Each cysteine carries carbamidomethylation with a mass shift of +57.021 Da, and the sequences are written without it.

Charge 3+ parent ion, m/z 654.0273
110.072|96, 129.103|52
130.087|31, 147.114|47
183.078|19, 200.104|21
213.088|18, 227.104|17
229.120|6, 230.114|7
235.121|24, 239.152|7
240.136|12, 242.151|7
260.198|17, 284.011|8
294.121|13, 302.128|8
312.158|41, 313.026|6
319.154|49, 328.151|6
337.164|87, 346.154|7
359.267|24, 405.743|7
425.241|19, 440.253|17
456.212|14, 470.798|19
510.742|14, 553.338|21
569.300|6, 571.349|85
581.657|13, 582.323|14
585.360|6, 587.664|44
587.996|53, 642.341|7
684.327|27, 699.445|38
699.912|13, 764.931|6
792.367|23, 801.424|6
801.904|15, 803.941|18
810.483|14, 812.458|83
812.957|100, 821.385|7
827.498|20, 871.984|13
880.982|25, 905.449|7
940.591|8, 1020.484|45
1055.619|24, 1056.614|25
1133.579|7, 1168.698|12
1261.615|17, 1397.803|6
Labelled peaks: {"y1": 147.11, "y2": 260.20, "y3": 359.27, "y5": 571.35, "y6": 699.45, "y7": 827.50, "y8": 940.59, "y8^2": 470.80, "y9": 1055.62, "y10": 1168.70, "y12": 1397.80, "y14^2": 812.46, "y15^2": 880.98, "b2": 200.10, "b3": 337.16, "b7": 792.37, "b8": 905.45, "b9": 1020.48, "b9^2": 510.74, "b10": 1133.58, "b11": 1261.62, "y1-18": 129.10, "y1-17": 130.09, "y5-18": 553.34, "y7-17": 810.48, "y7-17^2": 405.74, "y14-17^2": 803.94, "y15-18^2": 871.98, "b2-17": 183.08, "b3-18": 319.15, "int. PD": 213.09, "int. PE": 227.10, "int. LD": 229.12, "int. TQ": 230.11, "int. HP": 235.12, "int. QL": 242.15, "int. PDV": 312.16, "int. PET": 328.15, "int. PDVI": 425.24, "int. KPDV": 440.25, "int. PETQ": 456.21, "int. PETQL": 569.30, "int. PETQLD": 684.33, "Imm-H": 110.07, "y14^2+i": 812.96, "y9+i": 1056.61}
Call: AQHPETQLDLQKPDVIK (99%)
Mods: none
Formula: C86H142N24O28
Theoretical neutral mass: 1959.0425 Da
Mass error: +8.9 ppm
Intensity explained: 84%
Organism: Homo sapiens
Neutral mass: 1959.060 Da
Residues whose order the peaks leave open: A1-Q2, P4-E5, T6-Q7, P13-D14

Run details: The sample analysed here came from Homo sapiens. Precursors were fragmented using HCD.